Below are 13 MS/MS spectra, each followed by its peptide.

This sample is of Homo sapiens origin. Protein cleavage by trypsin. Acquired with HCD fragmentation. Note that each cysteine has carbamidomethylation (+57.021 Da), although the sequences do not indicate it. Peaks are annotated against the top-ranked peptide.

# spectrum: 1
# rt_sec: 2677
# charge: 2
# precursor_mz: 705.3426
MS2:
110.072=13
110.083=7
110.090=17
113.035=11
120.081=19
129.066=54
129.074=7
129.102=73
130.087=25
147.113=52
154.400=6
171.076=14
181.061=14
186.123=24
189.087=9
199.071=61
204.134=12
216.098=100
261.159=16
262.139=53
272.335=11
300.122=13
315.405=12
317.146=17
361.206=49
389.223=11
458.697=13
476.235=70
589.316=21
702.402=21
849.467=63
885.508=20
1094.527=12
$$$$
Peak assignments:
mz,ion
147.113,y1 +K
262.139,y2 +D
361.206,y3 +V
476.235,y4 +D
589.316,y5 +I
702.402,y6 +L
849.467,y7 +F
216.098,b2 +TN
317.146,b3 +T
129.102,y1-H2O
130.087,y1-NH3
199.071,b2-NH3
300.122,b3-NH3
261.159,FL internal
120.081,imm. F
Best hit: TNTN(deam)EFLIDVDK (98%)
Monoisotopic mass: 1408.6722 Da
Protein: Tissue factor (F3, P13726)
Protein's organism: Homo sapiens

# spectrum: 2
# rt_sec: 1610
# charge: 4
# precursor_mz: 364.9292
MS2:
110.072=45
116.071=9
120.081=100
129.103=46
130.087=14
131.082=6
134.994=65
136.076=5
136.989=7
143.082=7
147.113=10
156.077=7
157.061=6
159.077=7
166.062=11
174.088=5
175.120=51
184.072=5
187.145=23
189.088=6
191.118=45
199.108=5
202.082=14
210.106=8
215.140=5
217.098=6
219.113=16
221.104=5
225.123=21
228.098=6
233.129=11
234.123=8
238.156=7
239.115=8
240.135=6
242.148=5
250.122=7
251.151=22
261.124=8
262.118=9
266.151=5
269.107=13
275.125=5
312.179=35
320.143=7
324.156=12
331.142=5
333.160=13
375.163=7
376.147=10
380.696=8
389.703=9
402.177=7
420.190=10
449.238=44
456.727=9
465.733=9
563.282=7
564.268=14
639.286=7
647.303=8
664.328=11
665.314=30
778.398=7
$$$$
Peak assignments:
mz,ion
175.120,y1 +R
312.179,y2 +H
449.238,y3 +H
225.123,y3²⁺
564.268,y4 +N(deam)
665.314,y5 +T
778.398,y6 +L
389.703,y6²⁺
219.113,b2 +AF
333.160,b3 +N
420.190,b4 +S
647.303,y5-H2O
324.156,y5-H2O²⁺
380.696,y6-H2O²⁺
402.177,b4-H2O
191.118,a2
131.082,SA-CO internal
159.077,SA internal
174.088,NS-CO internal
184.072,NS-H2O internal
187.145,TL-CO internal
189.088,ST internal
202.082,NS internal
215.140,TL internal
234.123,FN-CO internal
262.118,FN internal
275.125,HH internal
110.072,imm. H
120.081,imm. F
Best hit: AFNSASTLTN(deam)HHR (99%)
Monoisotopic mass: 1455.6855 Da
Protein: Zinc finger protein 829 (ZNF829, Q3KNS6)
Protein's organism: Homo sapiens

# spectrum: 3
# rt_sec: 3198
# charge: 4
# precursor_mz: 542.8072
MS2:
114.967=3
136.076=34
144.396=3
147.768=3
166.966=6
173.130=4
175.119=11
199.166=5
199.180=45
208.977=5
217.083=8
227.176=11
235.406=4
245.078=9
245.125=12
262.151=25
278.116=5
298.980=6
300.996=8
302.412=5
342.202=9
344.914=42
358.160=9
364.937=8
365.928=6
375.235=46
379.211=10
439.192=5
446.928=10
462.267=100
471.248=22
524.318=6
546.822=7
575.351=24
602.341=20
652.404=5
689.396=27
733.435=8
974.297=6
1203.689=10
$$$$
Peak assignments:
mz,ion
175.119,y1 +R
262.151,y2 +S
375.235,y3 +I
462.267,y4 +S
575.351,y5 +L
689.396,y6 +N
227.176,b2 +LL
342.202,b3 +D
471.248,b4 +E
602.341,b10²⁺
245.125,y2-NH3
199.180,a2
217.083,DE-CO internal
245.078,DE internal
278.116,YN internal
358.160,LDE internal
379.211,IQH internal
136.076,imm. Y
Best hit: LLDEIIQHIQLYNLSISR (99%)
Monoisotopic mass: 2167.2001 Da
Protein: Protein FAM135B (FAM135B, Q49AJ0)
Protein's organism: Homo sapiens

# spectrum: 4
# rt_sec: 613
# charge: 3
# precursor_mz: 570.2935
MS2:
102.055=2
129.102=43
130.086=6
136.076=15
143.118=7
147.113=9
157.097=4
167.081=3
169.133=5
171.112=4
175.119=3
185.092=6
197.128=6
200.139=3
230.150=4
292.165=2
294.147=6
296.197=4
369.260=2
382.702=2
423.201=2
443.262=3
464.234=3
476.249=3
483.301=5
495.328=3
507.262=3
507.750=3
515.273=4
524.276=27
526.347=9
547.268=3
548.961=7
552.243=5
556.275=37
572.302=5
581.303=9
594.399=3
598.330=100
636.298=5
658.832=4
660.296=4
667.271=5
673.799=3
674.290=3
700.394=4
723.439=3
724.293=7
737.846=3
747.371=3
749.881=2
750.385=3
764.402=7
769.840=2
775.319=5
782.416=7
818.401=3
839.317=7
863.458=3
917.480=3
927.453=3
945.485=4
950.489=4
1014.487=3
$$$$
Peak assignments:
mz,ion
147.113,y1 +K
294.147,y2 +M(ox)
507.262,y4 +NV
636.298,y5 +E
764.402,y6 +K
382.702,y6²⁺
927.453,y7 +Y
464.234,y7²⁺
1014.487,y8 +S
507.750,y8²⁺
556.275,y9²⁺ +P
369.260,b3 +RVI
483.301,b4 +N
598.330,b5 +D
782.416,b7 +PS
945.485,b8 +Y
658.832,b11²⁺ +KEN
129.102,y1-H2O
130.086,y1-NH3
230.150,y2-CH4SO
443.262,y4-CH4SO
572.302,y5-CH4SO
700.394,y6-CH4SO
747.371,y6-NH3
863.458,y7-CH4SO
950.489,y8-CH4SO
524.276,y9-CH4SO²⁺
547.268,y9-H2O²⁺
581.303,b5-NH3
917.480,a8
548.961,precursor-CH4SO³⁺
157.097,PS-CO internal
167.081,PS-H2O internal
185.092,PS internal
292.165,YK internal
476.249,PSYK internal
102.055,imm. E
136.076,imm. Y
Best hit: RVINDPSYKENVM(ox)K (99%)
Monoisotopic mass: 1707.8614 Da
Protein: UDP-glucuronosyltransferase 2B7 (UGT2B7, P16662)
Protein's organism: Homo sapiens

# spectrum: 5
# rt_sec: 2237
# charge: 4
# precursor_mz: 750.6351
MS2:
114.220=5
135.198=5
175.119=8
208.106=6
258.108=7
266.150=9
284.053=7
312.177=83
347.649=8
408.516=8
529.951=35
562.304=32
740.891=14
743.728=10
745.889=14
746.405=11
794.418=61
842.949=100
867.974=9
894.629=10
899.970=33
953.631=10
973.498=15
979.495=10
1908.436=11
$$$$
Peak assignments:
mz,ion
175.119,y1 +R
312.177,y2 +H
745.889,y13²⁺
794.418,y14²⁺ +P
529.951,y14³⁺
842.949,y15²⁺ +P
562.304,y15³⁺
899.970,y16²⁺ +N
743.728,y20³⁺
973.498,b18²⁺
258.108,EQ internal
Best hit: LNEQEGVPSVFNPPPSRPLQVNTADHR picked at isotope +1 (90%)
Monoisotopic mass: 2997.5057 Da
Protein: FAS-associated factor 2 (FAF2, Q96CS3)
Protein's organism: Homo sapiens

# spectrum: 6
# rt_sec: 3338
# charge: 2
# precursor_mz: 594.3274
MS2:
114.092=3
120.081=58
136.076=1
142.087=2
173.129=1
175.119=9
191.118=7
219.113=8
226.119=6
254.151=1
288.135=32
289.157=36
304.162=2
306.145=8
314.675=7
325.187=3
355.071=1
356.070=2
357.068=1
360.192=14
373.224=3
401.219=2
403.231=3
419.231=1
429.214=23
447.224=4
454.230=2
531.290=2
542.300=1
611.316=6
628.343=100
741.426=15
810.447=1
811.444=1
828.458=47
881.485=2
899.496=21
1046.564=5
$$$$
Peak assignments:
mz,ion
175.119,y1 +R
304.162,y2 +E
403.231,y3 +V
531.290,y4 +Q
628.343,y5 +P
314.675,y5²⁺
741.426,y6 +L
828.458,y7 +S
899.496,y8 +A
1046.564,y9 +F
142.087,b1 +(ac)-V
289.157,b2 +F
360.192,b3 +A
447.224,b4 +S
611.316,y5-NH3
810.447,y7-H2O
881.485,y8-H2O
429.214,b4-H2O
542.300,b5-H2O
114.092,a1
419.231,a4
191.118,FA-CO internal
219.113,FA internal
226.119,PQ internal
288.135,FAS-H2O internal
306.145,FAS internal
325.187,PQV internal
454.230,PQVE internal
120.081,imm. F
811.444,y7-H2O+i
Best hit: (ac)-VFASLPQVER (99%)
Monoisotopic mass: 1186.6346 Da
Protein: WD repeat-containing protein 1 (WDR1, O75083)
Protein's organism: Homo sapiens

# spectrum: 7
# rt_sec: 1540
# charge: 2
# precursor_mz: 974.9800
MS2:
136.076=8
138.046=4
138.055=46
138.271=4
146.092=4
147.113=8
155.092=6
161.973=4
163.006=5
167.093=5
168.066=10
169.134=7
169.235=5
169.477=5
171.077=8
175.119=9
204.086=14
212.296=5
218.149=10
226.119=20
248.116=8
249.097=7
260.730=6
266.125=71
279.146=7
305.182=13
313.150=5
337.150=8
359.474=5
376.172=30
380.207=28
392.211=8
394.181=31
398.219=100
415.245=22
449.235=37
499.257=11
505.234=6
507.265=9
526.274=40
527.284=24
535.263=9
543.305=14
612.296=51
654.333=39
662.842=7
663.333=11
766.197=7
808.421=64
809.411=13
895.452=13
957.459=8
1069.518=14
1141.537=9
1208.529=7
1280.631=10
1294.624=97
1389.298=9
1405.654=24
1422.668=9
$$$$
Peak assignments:
mz,ion
147.113,y1 +K
218.149,y2 +A
305.182,y3 +S
392.211,y4 +S
449.235,y5 +G
612.296,y6 +Y
808.421,y8 +PV
895.452,y9 +S
1069.518,y11 +SS
535.263,y11²⁺
1294.624,y13 +PQ
1422.668,y14 +Q
398.219,b3 +FIH
526.274,b4 +Q
654.333,b5 +Q
1405.654,y14-NH3
380.207,b3-H2O
226.119,QP internal
266.125,HQ internal
313.150,PQS internal
394.181,HQQ internal
507.265,IHQQ internal
136.076,imm. Y
Best hit: FIHQQPQSSSPVYGSSAK picked at isotope +1 (90%)
Monoisotopic mass: 1946.9486 Da
Protein: Paxillin (PXN, P49023)
Protein's organism: Homo sapiens

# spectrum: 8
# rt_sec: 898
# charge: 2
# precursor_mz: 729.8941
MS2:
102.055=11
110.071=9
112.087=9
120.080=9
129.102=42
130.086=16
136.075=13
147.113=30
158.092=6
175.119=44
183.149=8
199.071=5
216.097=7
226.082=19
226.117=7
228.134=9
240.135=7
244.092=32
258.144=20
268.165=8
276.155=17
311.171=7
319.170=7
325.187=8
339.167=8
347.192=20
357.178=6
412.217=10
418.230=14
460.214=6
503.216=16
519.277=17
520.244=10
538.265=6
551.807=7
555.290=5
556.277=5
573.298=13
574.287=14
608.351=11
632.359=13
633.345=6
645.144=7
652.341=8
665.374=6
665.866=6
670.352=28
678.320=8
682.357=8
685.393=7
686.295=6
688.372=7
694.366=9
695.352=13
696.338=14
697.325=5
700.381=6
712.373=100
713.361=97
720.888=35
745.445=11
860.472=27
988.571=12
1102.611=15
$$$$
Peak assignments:
mz,ion
147.113,y1 +K
276.155,y2 +E
347.192,y3 +A
418.230,y4 +A
519.277,y5 +T
632.359,y6 +L
745.445,y7 +L
860.472,y8 +D
988.571,y9 +K
1102.611,y10 +N
551.807,y10²⁺
608.351,y11²⁺ +L
665.374,y12²⁺ +N
244.092,b2 +EN
357.178,b3 +L
129.102,y1-H2O
130.086,y1-NH3
258.144,y2-H2O
226.082,b2-H2O
339.167,b3-H2O
102.055,a1
216.097,a2
720.888,precursor-H2O²⁺
Best hit: ENLNKDLLTAAEK (99%)
Monoisotopic mass: 1457.7726 Da
Protein: Kynurenine 3-monooxygenase (KMO, O15229)
Protein's organism: Homo sapiens

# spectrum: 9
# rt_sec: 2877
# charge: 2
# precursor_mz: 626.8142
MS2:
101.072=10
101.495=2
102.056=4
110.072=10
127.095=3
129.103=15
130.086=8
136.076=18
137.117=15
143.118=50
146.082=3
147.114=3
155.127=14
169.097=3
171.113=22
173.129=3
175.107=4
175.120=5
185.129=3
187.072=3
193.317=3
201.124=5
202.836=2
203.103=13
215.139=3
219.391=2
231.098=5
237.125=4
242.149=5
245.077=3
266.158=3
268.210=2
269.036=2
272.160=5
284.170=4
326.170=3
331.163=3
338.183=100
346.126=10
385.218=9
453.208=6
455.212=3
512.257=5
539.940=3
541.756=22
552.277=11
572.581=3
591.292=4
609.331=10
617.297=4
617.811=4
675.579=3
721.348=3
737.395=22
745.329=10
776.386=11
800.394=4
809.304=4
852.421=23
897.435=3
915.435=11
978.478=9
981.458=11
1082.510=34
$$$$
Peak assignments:
mz,ion
175.120,y1 +R
338.183,y2 +Y
453.208,y3 +D
552.277,y4 +V
737.395,y6 +GK
852.421,y7 +D
981.458,y8 +E
1082.510,y9 +T
541.756,y9²⁺
591.292,y10²⁺ +V
171.113,b2 +AV
272.160,b3 +T
915.435,b9
897.435,b9-H2O
143.118,a2
617.811,precursor-H2O²⁺
173.129,VT-CO internal
201.124,VT internal
203.103,TE-CO internal
231.098,TE internal
245.077,ED internal
346.126,TED internal
102.056,imm. E
136.076,imm. Y
Best hit: AVTEDGKVDYR (99%)
Monoisotopic mass: 1251.6095 Da
Protein: Pre-mRNA-splicing factor ATP-dependent RNA helicase PRP16 (DHX38, Q92620)
Protein's organism: Homo sapiens

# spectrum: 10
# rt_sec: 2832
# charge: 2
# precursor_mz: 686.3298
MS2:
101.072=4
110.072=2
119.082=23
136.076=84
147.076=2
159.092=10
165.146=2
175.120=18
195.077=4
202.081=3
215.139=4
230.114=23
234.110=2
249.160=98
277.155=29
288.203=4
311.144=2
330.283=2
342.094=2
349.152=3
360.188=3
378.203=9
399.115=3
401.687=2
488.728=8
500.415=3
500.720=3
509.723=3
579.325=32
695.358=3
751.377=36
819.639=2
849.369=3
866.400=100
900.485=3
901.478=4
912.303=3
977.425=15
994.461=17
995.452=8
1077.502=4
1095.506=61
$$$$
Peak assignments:
mz,ion
175.120,y1 +R
288.203,y2 +L
579.325,y4 +YQ
751.377,y6 +GD
866.400,y7 +N(deam)
994.461,y8 +Q
1095.506,y9 +T
277.155,b2 +YI
378.203,b3 +T
849.369,y7-NH3
977.425,y8-NH3
488.728,y8-H2O²⁺
1077.502,y9-H2O
249.160,a2
215.139,IT internal
230.114,TQ internal
101.072,imm. Q
136.076,imm. Y
Best hit: YITQN(deam)GDYQLR (99%)
Monoisotopic mass: 1370.6466 Da
Protein: AP-1 complex subunit mu-1 (AP1M1, Q9BXS5)
Protein's organism: Homo sapiens

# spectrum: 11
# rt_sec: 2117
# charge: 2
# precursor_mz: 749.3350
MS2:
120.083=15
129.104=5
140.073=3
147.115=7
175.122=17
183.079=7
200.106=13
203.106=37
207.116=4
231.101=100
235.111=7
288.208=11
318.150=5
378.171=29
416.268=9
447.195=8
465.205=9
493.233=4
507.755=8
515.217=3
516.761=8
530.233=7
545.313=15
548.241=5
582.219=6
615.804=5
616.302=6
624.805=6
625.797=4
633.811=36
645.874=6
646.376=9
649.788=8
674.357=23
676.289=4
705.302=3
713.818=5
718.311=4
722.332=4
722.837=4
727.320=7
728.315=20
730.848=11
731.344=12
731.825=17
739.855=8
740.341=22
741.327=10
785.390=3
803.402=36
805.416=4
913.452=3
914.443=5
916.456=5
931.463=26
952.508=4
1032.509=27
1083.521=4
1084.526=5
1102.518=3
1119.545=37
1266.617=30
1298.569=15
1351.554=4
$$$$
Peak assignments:
mz,ion
175.122,y1 +R
288.208,y2 +L
416.268,y3 +Q
545.313,y4 +E
674.357,y5 +E
803.402,y6 +E
931.463,y7 +Q
1032.509,y8 +T
516.761,y8²⁺
1119.545,y9 +S
1266.617,y10 +F
633.811,y10²⁺
231.101,b2 +TE
378.171,b3 +F
465.205,b4 +S
785.390,y6-H2O
913.452,y7-H2O
914.443,y7-NH3
507.755,y8-H2O²⁺
1102.518,y9-NH3
624.805,y10-H2O²⁺
447.195,b4-H2O
548.241,b5-H2O
203.106,a2
739.855,precursor-H2O²⁺
740.341,precursor-NH3²⁺
207.116,FS-CO internal
235.111,FS internal
120.083,imm. F
Best hit: TEFSTQEEEQLR picked at isotope +1 (90%)
Monoisotopic mass: 1495.6791 Da
Protein: Phytanoyl-CoA dioxygenase domain-containing protein 1 (PHYHD1, Q5SRE7)
Protein's organism: Homo sapiens

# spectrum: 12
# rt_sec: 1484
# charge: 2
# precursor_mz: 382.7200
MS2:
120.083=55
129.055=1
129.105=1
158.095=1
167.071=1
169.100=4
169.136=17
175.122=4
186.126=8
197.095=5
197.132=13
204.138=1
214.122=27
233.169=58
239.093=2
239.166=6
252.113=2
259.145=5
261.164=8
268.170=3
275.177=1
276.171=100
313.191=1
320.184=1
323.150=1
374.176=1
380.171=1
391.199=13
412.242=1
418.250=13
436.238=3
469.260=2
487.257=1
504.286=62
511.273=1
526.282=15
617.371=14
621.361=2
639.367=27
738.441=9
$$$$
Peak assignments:
mz,ion
175.122,y1 +R
276.171,y2 +T
391.199,y3 +D
504.286,y4 +I
617.371,y5 +I
261.164,b2 +FI
158.095,y1-NH3
259.145,y2-NH3
374.176,y3-NH3
487.257,y4-NH3
233.169,a2
120.083,imm. F
Best hit: FIIDTR (85%); alternatively FILDTR (15%)
Monoisotopic mass: 763.4228 Da

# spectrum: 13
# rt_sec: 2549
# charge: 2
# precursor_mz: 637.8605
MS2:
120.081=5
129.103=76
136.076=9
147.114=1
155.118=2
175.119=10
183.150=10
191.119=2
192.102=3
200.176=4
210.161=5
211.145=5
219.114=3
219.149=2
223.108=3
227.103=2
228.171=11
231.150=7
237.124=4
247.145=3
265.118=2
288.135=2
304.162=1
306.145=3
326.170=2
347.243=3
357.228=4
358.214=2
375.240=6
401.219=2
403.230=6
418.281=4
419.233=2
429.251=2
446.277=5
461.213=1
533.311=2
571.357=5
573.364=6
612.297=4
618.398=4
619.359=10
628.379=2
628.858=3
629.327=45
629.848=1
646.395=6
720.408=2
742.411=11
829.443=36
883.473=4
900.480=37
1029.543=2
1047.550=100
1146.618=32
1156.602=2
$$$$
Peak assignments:
mz,ion
175.119,y1 +R
304.162,y2 +E
403.230,y3 +V
629.327,y5 +PQ(deam)
742.411,y6 +L
829.443,y7 +S
900.480,y8 +A
1047.550,y9 +F
1146.618,y10 +V
228.171,b2 +KV
375.240,b3 +F
446.277,b4 +A
533.311,b5 +S
646.395,b6 +L
612.297,y5-NH3
1029.543,y9-H2O
210.161,b2-H2O
211.145,b2-NH3
357.228,b3-H2O
358.214,b3-NH3
429.251,b4-NH3
628.379,b6-H2O
200.176,a2
347.243,a3
418.281,a4
618.398,a6
628.858,precursor-H2O²⁺
191.119,FA-CO internal
219.114,FA internal
219.149,VF-CO internal
227.103,PQ(deam) internal
247.145,VF internal
288.135,FAS-H2O internal
306.145,FAS internal
326.170,PQ(deam)V internal
419.233,FASL internal
120.081,imm. F
Best hit: KVFASLPQ(deam)VER (99%)
Monoisotopic mass: 1273.7030 Da
Protein: WD repeat-containing protein 1 (WDR1, O75083)
Protein's organism: Homo sapiens